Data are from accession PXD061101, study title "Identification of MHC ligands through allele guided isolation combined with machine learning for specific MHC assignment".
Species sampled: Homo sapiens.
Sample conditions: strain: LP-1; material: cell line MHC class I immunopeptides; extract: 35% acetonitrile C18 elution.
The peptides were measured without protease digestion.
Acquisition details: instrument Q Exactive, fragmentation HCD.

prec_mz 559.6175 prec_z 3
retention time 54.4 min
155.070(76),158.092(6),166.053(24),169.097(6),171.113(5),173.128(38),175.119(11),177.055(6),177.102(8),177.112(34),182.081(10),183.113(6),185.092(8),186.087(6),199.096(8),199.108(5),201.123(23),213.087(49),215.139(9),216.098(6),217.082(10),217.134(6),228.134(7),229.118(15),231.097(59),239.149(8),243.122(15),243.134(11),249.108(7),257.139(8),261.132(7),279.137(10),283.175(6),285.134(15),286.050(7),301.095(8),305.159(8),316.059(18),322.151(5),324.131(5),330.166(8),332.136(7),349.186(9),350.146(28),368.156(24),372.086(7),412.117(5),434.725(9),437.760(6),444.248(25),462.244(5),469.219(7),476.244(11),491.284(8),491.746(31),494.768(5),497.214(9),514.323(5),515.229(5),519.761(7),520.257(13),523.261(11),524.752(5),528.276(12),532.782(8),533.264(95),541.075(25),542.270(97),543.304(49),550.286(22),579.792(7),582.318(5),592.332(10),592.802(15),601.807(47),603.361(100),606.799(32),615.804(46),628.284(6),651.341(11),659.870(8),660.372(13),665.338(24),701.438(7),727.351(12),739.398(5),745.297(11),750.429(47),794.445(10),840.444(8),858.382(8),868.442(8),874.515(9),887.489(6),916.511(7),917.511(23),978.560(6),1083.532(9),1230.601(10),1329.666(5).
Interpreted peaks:
m/z 158.092: a2
m/z 186.087: b2
m/z 231.097: y2-H2O
m/z 249.108: y2
m/z 330.166: y3-H2O
m/z 434.725: b7++
m/z 491.746: b8++
m/z 533.264: b9-H2O++
m/z 542.270: b9++
m/z 592.332: b5
m/z 606.799: b10-H2O++
m/z 615.804: b10++
m/z 665.338: b11++
m/z 739.398: b6
m/z 840.444: a7
m/z 868.442: b7
m/z 1083.532: b9
m/z 1230.601: b10
m/z 1329.666: b11
Assignment: NAIRHFENTFVVET
Probability: 99%
PTMs: none | Chemical formula: C75H113N21O23 | Mass error: -0.7 ppm | Matched intensity: 29% | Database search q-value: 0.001 | Protein: Integral membrane protein 2C (ITM2C, Q9NQX7) | Organism: Homo sapiens